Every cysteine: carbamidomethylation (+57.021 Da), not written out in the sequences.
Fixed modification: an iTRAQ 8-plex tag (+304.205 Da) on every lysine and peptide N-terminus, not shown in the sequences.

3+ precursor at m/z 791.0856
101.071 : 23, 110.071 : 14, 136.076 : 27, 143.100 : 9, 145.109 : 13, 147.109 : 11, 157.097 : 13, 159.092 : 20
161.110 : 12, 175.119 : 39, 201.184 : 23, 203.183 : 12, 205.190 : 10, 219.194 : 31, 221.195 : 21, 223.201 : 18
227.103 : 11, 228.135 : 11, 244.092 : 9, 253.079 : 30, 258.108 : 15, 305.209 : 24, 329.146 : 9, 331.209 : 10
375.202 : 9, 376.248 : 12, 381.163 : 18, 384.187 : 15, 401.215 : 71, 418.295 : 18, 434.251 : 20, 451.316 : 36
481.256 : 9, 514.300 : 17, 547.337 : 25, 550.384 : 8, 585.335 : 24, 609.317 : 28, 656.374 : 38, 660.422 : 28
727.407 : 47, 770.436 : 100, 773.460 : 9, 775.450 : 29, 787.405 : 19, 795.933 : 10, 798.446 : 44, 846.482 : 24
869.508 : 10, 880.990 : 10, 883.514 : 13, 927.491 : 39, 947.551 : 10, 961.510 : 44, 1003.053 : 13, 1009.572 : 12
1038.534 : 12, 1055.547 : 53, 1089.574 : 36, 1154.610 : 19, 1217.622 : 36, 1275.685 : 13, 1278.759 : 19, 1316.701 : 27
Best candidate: ELLDADQQVQEAAAAIPER [99%]
Elemental formula: C94[13C]7H167N28[15N]O36 | Error: +0.7 ppm | Explained intensity: 53% | Protein: Transmembrane protein (PTTT1_LOCUS52346, A0A8J9TG07) | Position in protein: 127-145 | Measured neutral mass: 2370.235 Da | Stretches of unproven order: P17-E18
Peak assignments:
101.071	imm. Q
175.119	y(1)
227.103	int. PE
228.135	int. QV
244.092	int. DQ
258.108	int. QE
329.146	int. QEA
384.187	y(3)-NH3
401.215	y(3)
434.251	b(1)
514.300	y(4)
547.337	b(2)
585.335	y(5)
656.374	y(6)
660.422	b(3)
727.407	y(7)
775.450	b(4)
798.446	y(8)
846.482	b(5)
927.491	y(9)
961.510	b(6)
1038.534	y(10)-NH3
1055.547	y(10)
1089.574	b(7)
1154.610	y(11)
1217.622	b(8)
1316.701	b(9)

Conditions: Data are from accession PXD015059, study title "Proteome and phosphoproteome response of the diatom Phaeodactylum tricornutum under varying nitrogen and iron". Species of origin: Phaeodactylum tricornutum. Sample details: material: cells. Digestion was done with trypsin. The instrument used was LTQ Orbitrap Velos.